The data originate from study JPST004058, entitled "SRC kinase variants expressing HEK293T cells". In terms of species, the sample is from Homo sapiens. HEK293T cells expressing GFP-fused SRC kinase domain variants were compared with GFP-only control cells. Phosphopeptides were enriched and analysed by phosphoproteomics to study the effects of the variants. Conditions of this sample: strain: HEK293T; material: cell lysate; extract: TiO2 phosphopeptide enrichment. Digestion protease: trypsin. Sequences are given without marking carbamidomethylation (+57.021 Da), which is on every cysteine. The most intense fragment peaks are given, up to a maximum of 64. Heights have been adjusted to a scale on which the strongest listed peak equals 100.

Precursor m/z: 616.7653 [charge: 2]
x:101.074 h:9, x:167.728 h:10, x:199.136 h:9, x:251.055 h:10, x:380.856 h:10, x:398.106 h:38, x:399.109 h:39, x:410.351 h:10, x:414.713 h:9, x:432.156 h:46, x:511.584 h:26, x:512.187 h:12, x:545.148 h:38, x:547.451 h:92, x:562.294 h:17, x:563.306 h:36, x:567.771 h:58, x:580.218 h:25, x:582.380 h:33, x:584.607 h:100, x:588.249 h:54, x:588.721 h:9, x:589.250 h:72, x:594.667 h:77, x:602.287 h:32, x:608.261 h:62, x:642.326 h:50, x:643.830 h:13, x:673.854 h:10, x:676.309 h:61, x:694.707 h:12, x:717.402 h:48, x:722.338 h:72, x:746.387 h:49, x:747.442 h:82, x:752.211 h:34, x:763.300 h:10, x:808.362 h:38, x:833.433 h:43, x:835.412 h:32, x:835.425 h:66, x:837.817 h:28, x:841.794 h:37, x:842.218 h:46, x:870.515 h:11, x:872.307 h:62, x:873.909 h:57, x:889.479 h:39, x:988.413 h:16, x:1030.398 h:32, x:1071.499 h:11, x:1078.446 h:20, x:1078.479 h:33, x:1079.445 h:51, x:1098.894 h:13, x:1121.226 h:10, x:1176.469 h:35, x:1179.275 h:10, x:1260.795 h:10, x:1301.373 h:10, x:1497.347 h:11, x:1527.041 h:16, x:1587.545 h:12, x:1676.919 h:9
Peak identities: 398.106 [b3], 562.294 [y5], 567.771 [precursor-H3PO4^2+], 588.249 [y9^2+], 608.261 [precursor-NH3^2+], 722.338 [y6], 835.412 [y7], 1078.446 [y8]
ID: GPY(+79.97)ICALCAK 0.99
Mods: phosphorylation on Y3
Formula: C50H82N13O17PS2
Matched intensity: 17%
Bond coverage: 5 of 9
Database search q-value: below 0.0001
Observed mass: 1231.516 Da